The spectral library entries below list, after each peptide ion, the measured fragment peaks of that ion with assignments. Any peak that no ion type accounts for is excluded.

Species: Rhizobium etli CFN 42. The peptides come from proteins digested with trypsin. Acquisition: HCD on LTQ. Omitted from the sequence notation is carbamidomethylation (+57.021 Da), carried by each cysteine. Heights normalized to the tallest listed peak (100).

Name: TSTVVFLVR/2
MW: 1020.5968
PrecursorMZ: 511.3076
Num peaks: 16
120.081 56 imm F
161.093 22 a2
171.077 9 b2-H2O
175.120 28 y1
189.088 18 b2
272.125 25 b3-H2O
274.189 7 y2
290.136 5 b3
371.193 10 b4-H2O
387.273 13 y3
389.206 5 b4
408.263 6 y7-H2O(2+)
534.342 63 y4
633.411 100 y5
732.479 49 y6
833.528 57 y7
Est. probability: 99%